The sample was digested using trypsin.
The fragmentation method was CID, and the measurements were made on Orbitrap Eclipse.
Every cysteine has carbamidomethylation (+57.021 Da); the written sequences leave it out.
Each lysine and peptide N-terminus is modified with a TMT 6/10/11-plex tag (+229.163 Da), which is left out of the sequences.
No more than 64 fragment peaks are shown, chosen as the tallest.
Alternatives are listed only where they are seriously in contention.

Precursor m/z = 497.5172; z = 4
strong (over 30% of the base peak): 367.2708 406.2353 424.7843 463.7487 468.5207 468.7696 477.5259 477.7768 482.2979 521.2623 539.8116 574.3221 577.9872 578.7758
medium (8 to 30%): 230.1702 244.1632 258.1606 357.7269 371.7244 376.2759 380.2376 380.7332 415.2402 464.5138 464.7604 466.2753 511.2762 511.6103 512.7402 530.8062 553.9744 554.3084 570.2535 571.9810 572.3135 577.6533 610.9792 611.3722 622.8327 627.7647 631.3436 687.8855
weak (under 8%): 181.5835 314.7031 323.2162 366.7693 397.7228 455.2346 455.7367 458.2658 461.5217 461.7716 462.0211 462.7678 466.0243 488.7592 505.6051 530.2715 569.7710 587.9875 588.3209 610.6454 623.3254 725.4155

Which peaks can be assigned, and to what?
- y(1), 376.2759
- y(2)^2, 367.2708
- y(3)^2, 424.7843
- y(4)^2, 482.2979
- y(5)^2, 539.8116
- b(2)^2, 258.1606
- b(3)^2, 314.7031
- b(4)^2, 371.7244
- b(6)^2, 512.7402
- b(7)^2, 570.2535
- b(8)^2, 627.7647
- y(5)-H2O^2, 530.8062
- y(6)-H3PO4^2, 574.3221
- y(7)-H3PO4^2, 631.3436
- y(8)-H3PO4^2, 687.8855
- b(3)-NH3, 611.3722
- b(4)-NH3, 725.4155
- b(5)-H3PO4^2, 406.2353
- b(6)-H3PO4^2, 463.7487
- b(7)-H3PO4^2, 521.2623
- b(8)-H3PO4^2, 578.7758
- int. DDK, 588.3209
- whole tag, 230.1702

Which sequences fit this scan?
RELNS(ph)DDDKK
Estimated probability: 0.99
Other possibilities: -

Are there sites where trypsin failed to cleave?
Missed sites: 2, after R1 and K9.

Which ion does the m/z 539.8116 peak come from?
The peak at m/z 539.8116 is the ion y(5)^2, which here means the last 5 residues (DDDKK), charge 2+.